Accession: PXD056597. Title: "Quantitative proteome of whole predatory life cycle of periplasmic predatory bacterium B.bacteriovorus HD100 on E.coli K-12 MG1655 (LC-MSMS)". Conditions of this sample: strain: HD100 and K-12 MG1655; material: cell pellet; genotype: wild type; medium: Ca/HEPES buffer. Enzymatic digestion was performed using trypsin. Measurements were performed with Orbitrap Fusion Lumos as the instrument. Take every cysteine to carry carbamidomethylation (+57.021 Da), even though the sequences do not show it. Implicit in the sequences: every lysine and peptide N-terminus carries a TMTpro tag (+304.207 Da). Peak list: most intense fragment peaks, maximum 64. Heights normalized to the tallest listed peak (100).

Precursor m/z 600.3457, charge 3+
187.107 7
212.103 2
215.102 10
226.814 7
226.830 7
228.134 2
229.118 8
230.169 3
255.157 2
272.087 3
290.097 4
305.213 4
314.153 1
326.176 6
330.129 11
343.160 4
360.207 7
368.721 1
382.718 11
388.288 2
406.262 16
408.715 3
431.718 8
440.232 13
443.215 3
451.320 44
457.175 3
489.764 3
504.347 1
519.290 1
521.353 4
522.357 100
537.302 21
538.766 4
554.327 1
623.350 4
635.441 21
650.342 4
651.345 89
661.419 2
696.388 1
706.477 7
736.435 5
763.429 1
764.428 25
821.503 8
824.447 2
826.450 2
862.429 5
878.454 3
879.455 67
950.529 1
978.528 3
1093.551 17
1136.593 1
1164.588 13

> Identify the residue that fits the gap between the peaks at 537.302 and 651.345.
The two peaks differ by 114.043; this matches asparagine (N), residue mass 114.043.

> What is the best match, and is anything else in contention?
1. TMNIDVDAIAK [secure]

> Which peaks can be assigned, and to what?
451.320 [y1], 522.357 [y2], 635.441 [y3], 706.477 [y4], 821.503 [y5], 406.262 [b1], 537.302 [b2], 651.345 [b3], 764.428 [b4], 879.455 [b5], 978.528 [b6], 1093.551 [b7], 1164.588 [b8], 504.347 [y2-18], 519.290 [b2-18], 862.429 [b5-17], 623.350 [a3], 736.435 [a4], 950.529 [a6], 1136.593 [a8], 187.107 [internal-DV-28], 215.102 [internal-DV], 228.134 [internal-NI], 229.118 [internal-ID], 330.129 [internal-DVD], 343.160 [internal-NID], 443.215 [internal-IDVD], 305.213 [whole tag]

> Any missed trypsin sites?
The peptide contains none.

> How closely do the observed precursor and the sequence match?
Theory gives m/z 600.3458; the error is then -0.2 ppm.